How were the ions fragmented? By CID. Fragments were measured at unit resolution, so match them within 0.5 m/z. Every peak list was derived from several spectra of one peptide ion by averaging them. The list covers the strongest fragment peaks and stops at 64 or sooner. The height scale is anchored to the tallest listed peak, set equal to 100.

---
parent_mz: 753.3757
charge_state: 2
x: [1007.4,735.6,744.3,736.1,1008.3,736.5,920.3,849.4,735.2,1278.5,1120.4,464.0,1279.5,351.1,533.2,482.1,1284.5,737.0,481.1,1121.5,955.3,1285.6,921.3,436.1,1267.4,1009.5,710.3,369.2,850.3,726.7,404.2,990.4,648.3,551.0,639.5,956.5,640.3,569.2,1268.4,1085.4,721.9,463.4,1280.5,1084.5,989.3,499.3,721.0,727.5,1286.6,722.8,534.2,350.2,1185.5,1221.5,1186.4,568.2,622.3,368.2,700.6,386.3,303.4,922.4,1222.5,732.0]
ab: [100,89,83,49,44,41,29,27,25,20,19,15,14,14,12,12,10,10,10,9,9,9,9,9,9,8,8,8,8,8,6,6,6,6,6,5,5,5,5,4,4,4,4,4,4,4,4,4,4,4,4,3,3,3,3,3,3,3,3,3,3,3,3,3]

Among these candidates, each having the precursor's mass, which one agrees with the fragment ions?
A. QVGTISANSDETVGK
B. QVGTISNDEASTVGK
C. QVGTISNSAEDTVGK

A, that is, QVGTISANSDETVGK. In terms of matched b and y ions, the counts are 15 for A, 11 for B and 12 for C.

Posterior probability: 0.99
Assignments: y10 1007.4, precursor-H2O^2 744.3, y10 iso1 1008.3, y9 920.3, y8 849.4, y7 735.2, y13 1278.5, y11 1120.4, y13 iso1 1279.5, y5 533.2, b5-NH3 482.1, b13-H2O 1284.5, b5-H2O 481.1, y11 iso1 1121.5, b10-H2O 955.3, b13-H2O iso1 1285.6, y9 iso1 921.3, b4-NH3 369.2, y8 iso1 850.3, y4 404.2, y10-NH3 990.4, y6 648.3, b6-NH3 569.2, b11-NH3 1085.4, b11-H2O 1084.5, y10-H2O 989.3, b5 499.3, y5 iso1 534.2, b12-H2O 1185.5, y12 1221.5, b6-H2O 568.2, y12 iso1 1222.5